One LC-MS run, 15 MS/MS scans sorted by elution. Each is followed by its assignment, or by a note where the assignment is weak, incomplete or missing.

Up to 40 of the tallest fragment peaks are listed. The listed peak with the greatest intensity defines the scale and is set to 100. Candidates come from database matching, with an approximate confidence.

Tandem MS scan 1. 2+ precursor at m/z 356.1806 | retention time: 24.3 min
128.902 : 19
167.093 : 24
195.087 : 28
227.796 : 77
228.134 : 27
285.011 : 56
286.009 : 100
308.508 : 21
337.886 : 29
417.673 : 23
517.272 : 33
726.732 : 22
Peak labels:
a2 167.093
b2 195.087
y5 517.272
Candidate peptides: {"GHPTGSR": 0.60, "other": 0.40}

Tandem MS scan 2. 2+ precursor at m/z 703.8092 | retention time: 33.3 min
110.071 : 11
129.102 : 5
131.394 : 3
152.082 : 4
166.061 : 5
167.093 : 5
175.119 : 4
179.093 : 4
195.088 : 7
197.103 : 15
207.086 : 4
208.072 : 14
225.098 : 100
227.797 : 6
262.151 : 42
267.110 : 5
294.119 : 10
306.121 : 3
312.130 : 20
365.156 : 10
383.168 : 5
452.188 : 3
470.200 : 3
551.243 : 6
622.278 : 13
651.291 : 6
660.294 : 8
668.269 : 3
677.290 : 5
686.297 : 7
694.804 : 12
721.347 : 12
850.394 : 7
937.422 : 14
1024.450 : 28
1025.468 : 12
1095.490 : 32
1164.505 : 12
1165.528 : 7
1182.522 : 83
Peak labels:
H immonium 110.071
y1 175.119
a2 197.103
b2-H2O 207.086
b2 225.098
y2 262.151
b3-H2O 294.119
b3 312.130
b4-H2O 365.156
b4 383.168
b5-H2O 452.188
b5 470.200
y5 551.243
y6 622.278
y13-H2O++ 651.291
y13++ 660.294
b7-H2O 668.269
parent-H2O++ 694.804
y7 721.347
y8 850.394
y9 937.422
y10 1024.450
y11 1095.490
y12-H2O 1164.505
y12 1182.522
Candidate peptides: {"SHSASSEVASSDSR": 0.99}
Mods: none; Bond coverage: 11 of 13

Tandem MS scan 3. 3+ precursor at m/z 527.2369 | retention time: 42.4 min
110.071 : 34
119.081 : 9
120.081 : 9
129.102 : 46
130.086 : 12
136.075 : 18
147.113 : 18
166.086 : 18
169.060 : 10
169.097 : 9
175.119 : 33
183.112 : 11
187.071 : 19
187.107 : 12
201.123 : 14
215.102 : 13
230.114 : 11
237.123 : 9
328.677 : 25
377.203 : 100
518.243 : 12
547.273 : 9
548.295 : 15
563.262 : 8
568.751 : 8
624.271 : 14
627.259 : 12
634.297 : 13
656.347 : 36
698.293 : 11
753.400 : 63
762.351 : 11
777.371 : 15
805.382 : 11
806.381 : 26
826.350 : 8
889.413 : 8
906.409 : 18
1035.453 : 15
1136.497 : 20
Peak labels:
y1 175.119
a2 187.107
b2 215.102
y4 548.295
y9++ 568.751
y10-NH3++ 624.271
y6 777.371
y7 906.409
y8 1035.453
y9 1136.497
Candidate peptides: {"VDTQTEENDMNKR": 0.99}
Mods: none; Bond coverage: 7 of 12; Protein match: [F-actin]-monooxygenase MICAL2 (Mical2, Q8BML1); Residues: 666-678

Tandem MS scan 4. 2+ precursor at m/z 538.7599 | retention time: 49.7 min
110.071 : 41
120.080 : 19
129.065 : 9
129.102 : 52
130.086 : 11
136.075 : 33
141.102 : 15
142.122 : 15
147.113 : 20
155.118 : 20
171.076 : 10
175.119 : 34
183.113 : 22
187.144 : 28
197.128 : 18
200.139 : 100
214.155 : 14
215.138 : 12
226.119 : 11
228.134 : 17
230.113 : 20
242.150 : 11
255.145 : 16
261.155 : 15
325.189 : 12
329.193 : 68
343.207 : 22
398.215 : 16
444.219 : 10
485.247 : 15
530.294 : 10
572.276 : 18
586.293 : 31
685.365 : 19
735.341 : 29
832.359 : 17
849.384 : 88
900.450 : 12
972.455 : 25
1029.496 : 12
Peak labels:
Y immonium 136.075
y1 175.119
a2 200.139
b2 228.134
y2-NH3 255.145
y3 329.193
y4 444.219
y5 572.276
y6 735.341
y7-NH3 832.359
y7 849.384
Candidate peptides: {"NINYQDGPR": 0.99}
Mods: none; Bond coverage: 6 of 8; Protein match: Ubiquitin-associated domain-containing protein 2 (Ubac2, Q8R1K1); Residues: 287-295
Likely co-fragmented peptide: LTQIQESQVTSHNK (3+), giving y1 147.113, b2 215.138, y2 261.155, y3 398.215, y4 485.247, y5 586.293, y6 685.365, y8 900.450, y9 1029.496

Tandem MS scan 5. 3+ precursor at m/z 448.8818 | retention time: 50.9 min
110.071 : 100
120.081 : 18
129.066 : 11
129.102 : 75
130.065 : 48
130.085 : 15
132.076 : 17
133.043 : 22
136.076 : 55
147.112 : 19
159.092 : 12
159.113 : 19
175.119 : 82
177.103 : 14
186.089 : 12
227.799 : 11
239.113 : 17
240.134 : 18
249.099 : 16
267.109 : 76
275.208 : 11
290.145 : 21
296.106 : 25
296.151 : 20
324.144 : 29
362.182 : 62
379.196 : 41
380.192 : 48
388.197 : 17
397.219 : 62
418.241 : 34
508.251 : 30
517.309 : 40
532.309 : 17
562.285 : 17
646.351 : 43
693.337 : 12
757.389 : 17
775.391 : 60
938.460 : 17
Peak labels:
H immonium 110.071
y1-H2O 129.102
y1-NH3 130.085
y1 147.112
W immonium 159.092
y2 275.208
a2 296.151
b2 324.144
y5 532.309
Candidate peptides: {"HWWTDSGAEKK": 0.90}
Mods: none; Bond coverage: 4 of 10; Protein match: Collagen alpha-1(III) chain (Col3a1, P08121); Residues: 1312-1322
Likely co-fragmented peptide: HELQANC(+57.02)YEEVKDR (4+), giving y1 175.119, b2 267.109, y2 290.145, b3 380.192, y3 418.241, b4 508.251, y4 517.309, y5 646.351, y6 775.391, y7 938.460

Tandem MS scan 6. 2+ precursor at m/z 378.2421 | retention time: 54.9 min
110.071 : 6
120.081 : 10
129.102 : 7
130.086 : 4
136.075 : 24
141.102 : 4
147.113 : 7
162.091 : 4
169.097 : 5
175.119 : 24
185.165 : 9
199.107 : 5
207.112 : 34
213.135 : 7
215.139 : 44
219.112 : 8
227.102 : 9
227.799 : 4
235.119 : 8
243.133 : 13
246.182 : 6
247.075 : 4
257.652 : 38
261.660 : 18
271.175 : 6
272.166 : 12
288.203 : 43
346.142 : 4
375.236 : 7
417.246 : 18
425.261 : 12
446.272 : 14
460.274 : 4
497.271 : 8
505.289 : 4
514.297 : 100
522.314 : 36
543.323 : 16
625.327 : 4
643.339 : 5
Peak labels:
y1 175.119
a2 185.165
y5++ 272.166
y3 375.236
y4 446.272
y5 543.323
Candidate peptides: {"LVPAVTR": 0.90}
Mods: none; Bond coverage: 4 of 6; Protein match: Erbin (Erbin, Q80TH2); Residues: 1063-1069

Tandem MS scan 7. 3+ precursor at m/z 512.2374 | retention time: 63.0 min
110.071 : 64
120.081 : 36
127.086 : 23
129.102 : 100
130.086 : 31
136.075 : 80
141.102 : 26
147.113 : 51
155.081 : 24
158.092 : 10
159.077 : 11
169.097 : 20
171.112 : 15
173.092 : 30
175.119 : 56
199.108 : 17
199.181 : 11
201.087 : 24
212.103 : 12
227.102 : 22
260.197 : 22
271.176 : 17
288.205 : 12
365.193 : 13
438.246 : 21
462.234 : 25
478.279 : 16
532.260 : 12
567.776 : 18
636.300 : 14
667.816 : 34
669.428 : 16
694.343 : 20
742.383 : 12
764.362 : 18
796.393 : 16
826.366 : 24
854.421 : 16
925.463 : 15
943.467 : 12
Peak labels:
y1-NH3 158.092
a2 173.092
y1 175.119
b2 201.087
y8++ 532.260
y9++ 567.776
y11++ 667.816
Candidate peptides: {"AEAEAASEVWC(+57.02)RR": 0.90}
Mods: carbamidomethylation on C11; Bond coverage: 4 of 12; Protein match: Arf-GAP domain and FG repeat-containing protein 2 (Agfg2, Q80WC7); Residues: 20-32

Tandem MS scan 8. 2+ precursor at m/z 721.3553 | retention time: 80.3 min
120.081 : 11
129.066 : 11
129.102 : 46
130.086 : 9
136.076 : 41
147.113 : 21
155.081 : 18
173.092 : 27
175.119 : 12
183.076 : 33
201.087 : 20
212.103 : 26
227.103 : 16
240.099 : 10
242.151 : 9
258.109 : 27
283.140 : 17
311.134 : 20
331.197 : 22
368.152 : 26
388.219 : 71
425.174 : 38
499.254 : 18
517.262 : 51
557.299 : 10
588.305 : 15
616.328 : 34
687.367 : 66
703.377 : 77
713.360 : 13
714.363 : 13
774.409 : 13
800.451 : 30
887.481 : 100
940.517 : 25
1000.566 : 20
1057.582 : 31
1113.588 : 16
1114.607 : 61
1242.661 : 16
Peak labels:
F immonium 120.081
y1-H2O 129.102
y1-NH3 130.086
y1 147.113
b2 242.151
Candidate peptides: {"LQWFHSHLDMK": 0.50, "other": 0.50}

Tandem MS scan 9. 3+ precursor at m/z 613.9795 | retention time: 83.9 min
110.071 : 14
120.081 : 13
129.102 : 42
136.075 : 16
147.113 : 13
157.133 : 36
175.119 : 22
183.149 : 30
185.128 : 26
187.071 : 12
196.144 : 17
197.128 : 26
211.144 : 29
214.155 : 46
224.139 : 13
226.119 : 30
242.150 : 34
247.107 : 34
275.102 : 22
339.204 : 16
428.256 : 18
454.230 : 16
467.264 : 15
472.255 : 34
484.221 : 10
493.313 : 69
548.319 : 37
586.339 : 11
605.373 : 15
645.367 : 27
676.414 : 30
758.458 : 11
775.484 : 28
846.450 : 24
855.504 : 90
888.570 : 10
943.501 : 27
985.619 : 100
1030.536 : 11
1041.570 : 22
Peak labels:
y1-H2O 129.102
y1 147.113
y9++ 472.255
y8 846.450
y9 943.501
y10 1030.536
Candidate peptides: {"ENPQLDISPPC(+57.02)LGGSKK": 0.90}
Mods: carbamidomethylation on C11; Bond coverage: 4 of 16; Protein match: BolA-like protein 1 (Bola1, Q9D8S9); Residues: 116-132
Likely co-fragmented peptide: ALGEPLSAAQLR (2+), giving y1 175.119, b2 185.128, b3 242.150, y6 645.367, y8 855.504, y10 1041.570

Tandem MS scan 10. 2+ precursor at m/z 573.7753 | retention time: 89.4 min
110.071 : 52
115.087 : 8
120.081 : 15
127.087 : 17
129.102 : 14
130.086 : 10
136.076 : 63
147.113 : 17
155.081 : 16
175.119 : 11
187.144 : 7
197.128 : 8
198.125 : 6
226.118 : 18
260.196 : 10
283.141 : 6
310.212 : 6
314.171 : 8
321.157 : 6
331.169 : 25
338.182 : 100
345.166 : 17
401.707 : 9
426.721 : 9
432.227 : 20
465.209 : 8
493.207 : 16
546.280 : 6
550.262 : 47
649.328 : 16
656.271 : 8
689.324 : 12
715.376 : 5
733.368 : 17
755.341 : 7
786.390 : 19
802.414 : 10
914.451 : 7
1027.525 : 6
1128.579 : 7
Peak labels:
F immonium 120.081
a2 127.087
y1-H2O 129.102
y1-NH3 130.086
y1 147.113
b2 155.081
a3 198.125
b3 226.118
b4 283.141
y4 432.227
y7 733.368
Candidate peptides: {"GPAGMPGFPGMK": 0.99}
Mods: none; Bond coverage: 6 of 11; Protein match: Collagen alpha-1(III) chain (Col3a1, P08121); Residues: 251-262
Likely co-fragmented peptide: YGPQFTLQHVPDYR (3+), giving y1 175.119, y2 338.182, y4 550.262, y5 649.328, y6 786.390, y7 914.451, y8 1027.525, y9 1128.579

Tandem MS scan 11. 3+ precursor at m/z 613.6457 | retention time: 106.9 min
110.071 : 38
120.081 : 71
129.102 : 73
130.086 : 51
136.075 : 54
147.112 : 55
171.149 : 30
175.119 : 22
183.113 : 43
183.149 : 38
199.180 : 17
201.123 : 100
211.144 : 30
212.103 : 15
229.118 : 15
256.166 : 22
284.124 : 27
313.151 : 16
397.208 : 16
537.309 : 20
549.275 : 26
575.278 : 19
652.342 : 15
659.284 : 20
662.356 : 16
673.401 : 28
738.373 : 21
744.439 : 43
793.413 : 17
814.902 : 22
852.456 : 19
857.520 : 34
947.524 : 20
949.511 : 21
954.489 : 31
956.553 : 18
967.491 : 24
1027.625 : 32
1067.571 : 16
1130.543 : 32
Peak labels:
F immonium 120.081
y1-H2O 129.102
y1-NH3 130.086
Y immonium 136.075
y1 147.112
a2 183.149
b2 211.144
int. PGE 284.124
y3 397.208
int. PPGEMF 659.284
y14++ 814.902
y8 954.489
y9 1067.571
Candidate peptides: {"IPPGEMFLSEVNKYSK": 0.90}
Mods: none; Bond coverage: 5 of 15; Protein match: Cysteine--tRNA ligase, cytoplasmic (Cars1, Q7TNP6); Residues: 230-245

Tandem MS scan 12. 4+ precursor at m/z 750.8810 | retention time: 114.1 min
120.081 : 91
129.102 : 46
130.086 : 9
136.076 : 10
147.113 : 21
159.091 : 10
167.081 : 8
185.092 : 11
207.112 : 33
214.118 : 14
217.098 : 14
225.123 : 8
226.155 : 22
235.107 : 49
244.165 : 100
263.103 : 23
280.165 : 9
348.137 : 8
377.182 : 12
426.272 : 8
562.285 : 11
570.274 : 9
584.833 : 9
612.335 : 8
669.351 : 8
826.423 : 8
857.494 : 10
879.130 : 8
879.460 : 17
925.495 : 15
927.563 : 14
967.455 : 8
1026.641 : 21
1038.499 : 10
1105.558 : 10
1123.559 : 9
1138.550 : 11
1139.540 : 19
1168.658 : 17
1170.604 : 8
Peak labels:
F immonium 120.081
y1-H2O 129.102
y1-NH3 130.086
y1 147.113
int. PS-H2O 167.081
int. PS 185.092
a2 207.112
int. VN 214.118
b2-H2O 217.098
y2-H2O 226.155
b2 235.107
y2 244.165
b3-H2O 348.137
int. PSLK 426.272
y11++ 584.833
int. PSLKGE 612.335
y25+++ 879.130
y25+++ 13C 879.460
y9-H2O 925.495
y21++ 1105.558
y11 1168.658
Candidate peptides: {"FSMPSLKGEGPELDVNMPKADVDISVPK": 0.60, "other": 0.40}

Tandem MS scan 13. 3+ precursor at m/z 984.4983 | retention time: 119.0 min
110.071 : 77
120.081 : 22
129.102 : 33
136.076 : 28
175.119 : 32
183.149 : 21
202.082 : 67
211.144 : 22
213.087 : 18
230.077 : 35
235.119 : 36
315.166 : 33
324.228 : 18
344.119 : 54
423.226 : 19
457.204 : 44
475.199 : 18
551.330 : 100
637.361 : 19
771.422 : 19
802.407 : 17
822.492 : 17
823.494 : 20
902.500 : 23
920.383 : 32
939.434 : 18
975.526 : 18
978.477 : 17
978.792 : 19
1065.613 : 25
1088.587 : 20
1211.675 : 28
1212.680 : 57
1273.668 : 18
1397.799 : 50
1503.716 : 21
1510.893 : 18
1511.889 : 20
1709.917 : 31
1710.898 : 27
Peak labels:
y1-H2O 129.102
b2 202.082
b3 315.166
b4 475.199
y15++ 771.422
y17 1709.917
Candidate peptides: {"SNIC(+57.02)MPDPLLTPAPEDIQAGLAGDKISK": 0.60, "other": 0.40}

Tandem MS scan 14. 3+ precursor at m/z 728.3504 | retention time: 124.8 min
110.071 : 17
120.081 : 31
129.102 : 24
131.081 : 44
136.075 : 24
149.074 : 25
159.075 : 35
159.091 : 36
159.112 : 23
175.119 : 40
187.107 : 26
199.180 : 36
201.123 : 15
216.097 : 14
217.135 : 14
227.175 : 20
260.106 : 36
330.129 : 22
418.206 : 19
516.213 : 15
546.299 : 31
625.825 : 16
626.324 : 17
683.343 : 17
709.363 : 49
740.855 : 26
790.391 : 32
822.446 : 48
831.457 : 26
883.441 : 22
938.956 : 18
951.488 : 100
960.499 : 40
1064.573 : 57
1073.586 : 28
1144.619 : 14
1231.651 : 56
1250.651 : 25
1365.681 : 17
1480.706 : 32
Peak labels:
a2 131.081
Y immonium 136.075
b2 159.075
W immonium 159.091
int. SV-CO 159.112
y1 175.119
int. SV 187.107
int. QS 216.097
int. MQ 260.106
int. VDD 330.129
y3 418.206
y4 546.299
y9++ 625.825
y9++ 13C 626.324
y10++ 683.343
y5 709.363
y11++ 740.855
y12++ 790.391
y6 822.446
y7 951.488
y8 1064.573
y9 1250.651
y10 1365.681
y11 1480.706
Candidate peptides: {"SAMQSVVDDWIELYKQDR": 0.99}
Mods: none; Bond coverage: 12 of 17; Protein match: Cohesin subunit SA-1 (Stag1, Q9D3E6); Residues: 96-113

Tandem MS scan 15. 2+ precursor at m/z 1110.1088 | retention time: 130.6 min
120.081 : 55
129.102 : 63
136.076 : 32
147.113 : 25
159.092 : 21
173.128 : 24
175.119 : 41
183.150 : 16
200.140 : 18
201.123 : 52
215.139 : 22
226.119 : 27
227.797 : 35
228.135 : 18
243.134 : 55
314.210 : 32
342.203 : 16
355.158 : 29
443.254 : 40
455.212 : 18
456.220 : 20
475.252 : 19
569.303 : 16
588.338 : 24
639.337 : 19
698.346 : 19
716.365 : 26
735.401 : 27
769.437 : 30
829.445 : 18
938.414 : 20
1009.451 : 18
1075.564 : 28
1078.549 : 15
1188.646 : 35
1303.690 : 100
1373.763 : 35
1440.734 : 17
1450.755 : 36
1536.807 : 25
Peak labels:
F immonium 120.081
a2 173.128
int. AK 200.140
b2 201.123
int. TL 215.139
int. PQ 226.119
int. NL 228.135
int. LE 243.134
b3 314.210
int. LEV 342.203
b4 443.254
y4 475.252
y5 588.338
b6-NH3 639.337
int. PQETLF 716.365
y6 735.401
b7 769.437
y10-H2O 1188.646
y11 1303.690
y12 1450.755
Candidate peptides: {"SLLEVNLFPQETLFLQAKE": 0.90}
Mods: none; Bond coverage: 8 of 18; Protein match: FAS-associated factor 1 (Faf1, P54731); Residues: 631-649

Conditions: The biological source of the sample is Mus musculus. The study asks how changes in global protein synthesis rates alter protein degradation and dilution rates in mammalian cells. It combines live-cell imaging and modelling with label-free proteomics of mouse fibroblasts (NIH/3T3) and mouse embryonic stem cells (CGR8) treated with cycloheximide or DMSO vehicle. Digestion was done with trypsin. The mass spectrometer used was Orbitrap Exploris 480, with HCD as the fragmentation method.